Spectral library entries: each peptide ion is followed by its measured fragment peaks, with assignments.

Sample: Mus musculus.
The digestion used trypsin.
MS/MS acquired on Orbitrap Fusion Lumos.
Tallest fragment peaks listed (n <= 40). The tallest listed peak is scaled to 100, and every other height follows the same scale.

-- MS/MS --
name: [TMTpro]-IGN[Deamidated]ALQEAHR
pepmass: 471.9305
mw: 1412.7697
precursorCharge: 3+
Ion m/z,norm. int.,ion
110.0710,9,imm. H
136.0759,6,
158.0919,6,y(1)-NH3
175.1184,42,y(1)
230.1691,4,
242.1493,4,LQ internal
252.1448,4,
295.1506,4,y(2)-NH3
305.2133,7,tag ion
359.6840,5,
366.1868,3,y(3)-NH3
383.2135,27,y(3)
390.3023,13,a(1)
418.2971,20,b(1)
440.2701,4,
475.3185,15,b(2)
494.2457,4,y(4)-H2O
510.2284,4,
512.2557,42,y(4)
590.3447,71,b(3)
609.2971,10,
622.3031,16,y(5)-H2O
623.2872,25,y(5)-NH3
633.3866,15,a(4)
640.3135,53,y(5)
661.3809,100,b(4)
689.4237,6,
718.3593,4,
724.3209,5,
746.4706,3,a(5)
753.3968,18,y(6)
767.3442,5,
774.4644,16,b(5)
787.4224,3,
804.4508,8,
824.4335,3,y(7)
952.4299,3,
996.4832,4,y(9)
1239.6295,4,
1252.6050,6,
Confidence in the match: very strong, 99%

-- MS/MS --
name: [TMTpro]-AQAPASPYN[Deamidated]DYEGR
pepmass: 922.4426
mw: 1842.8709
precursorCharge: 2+
Ion m/z,norm. int.,ion
136.0750,8,imm. Y
158.0917,7,y(1)-NH3
175.1181,17,y(1)
230.1694,16,
232.1395,42,y(2)
256.1285,6,PAS internal
293.1129,6,YE internal
305.2137,17,tag ion
348.2555,18,a(1)
376.2509,49,b(1)
418.2982,17,
476.3137,10,a(2)
491.1756,7,PYN[Deamidated]D internal
504.3089,59,b(2)
524.2458,75,y(4)
531.3816,11,
547.3519,11,a(3)
575.3463,42,b(3)
618.4127,10,
639.2725,100,y(5)
708.2927,8,
736.2870,7,y(6)-H2O
743.4349,8,b(5)
754.2997,33,y(6)
755.4722,17,
798.5139,21,
824.4974,7,
830.4686,14,b(6)
841.5189,6,
1014.4166,10,y(8)
1102.4496,8,
1269.5359,17,y(11)
1270.5405,45,
1341.5759,18,
1452.6083,11,
1540.6741,8,
1615.7223,8,
1683.7461,8,
1684.7438,21,
1689.7620,63,
Confidence in the match: very strong, 99%

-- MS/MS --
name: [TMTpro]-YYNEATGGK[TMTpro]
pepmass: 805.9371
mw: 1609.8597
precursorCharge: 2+
Ion m/z,norm. int.,ion
175.1198,28,
230.1699,59,
232.1768,20,
305.2141,53,tag ion
388.2886,20,
390.3029,10,
418.2982,14,
420.2422,11,
440.2828,43,a(1)
451.3197,100,y(1)
468.2772,71,b(1)
508.3414,19,y(2)
564.4041,25,
565.3632,54,y(3)
603.3461,13,a(2)
631.3414,22,b(2)
632.4315,13,
635.4408,24,
666.4106,42,y(4)
706.4780,26,
737.4474,35,y(5)
745.3843,33,b(3)
762.5167,15,
789.5150,60,
846.4333,14,a(4)
852.4893,10,
866.4872,14,y(6)
874.4271,43,b(4)
945.4645,30,b(5)
980.5314,18,y(7)
1046.5129,28,b(6)
1103.5216,19,
1143.5935,27,y(8)
1381.7091,12,
1436.7212,11,
1449.7338,11,
1450.7305,64,
1453.7413,24,
1454.7457,82,
1592.8595,16,
Confidence in the match: very strong, 99%

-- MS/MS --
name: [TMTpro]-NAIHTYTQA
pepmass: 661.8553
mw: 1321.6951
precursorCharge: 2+
Ion m/z,norm. int.,ion
110.0710,39,imm. H
175.1182,3,
200.1025,9,y(2)-H2O
218.1130,6,y(2)
221.1028,6,HT-H2O internal
230.1129,9,TQ internal
230.1697,5,
237.1228,8,TY-CO internal
239.1134,10,HT internal
265.1177,7,TY internal
305.2141,4,tag ion
319.1607,5,y(3)
321.2088,10,
323.2246,5,
407.2484,8,
419.2569,11,b(1)
451.3195,4,
462.2996,7,a(2)
485.2144,4,
490.2942,49,b(2)
531.2879,4,
548.3727,4,
575.3832,12,a(3)
603.3782,100,b(3)
652.8486,3,parent-H2O^2
702.3199,4,y(6)-H2O
712.4417,14,a(4)
720.3307,4,y(6)
740.4370,63,b(4)
795.4786,16,
823.4732,51,b(5)-H2O
841.4843,44,b(5)
958.5424,16,
976.5523,6,a(6)
986.5364,10,b(6)-H2O
1004.5482,5,b(6)
1069.5731,8,
1087.5840,19,b(7)-H2O
1105.5994,5,b(7)
1215.6437,3,b(8)-H2O
Confidence in the match: very strong, 99%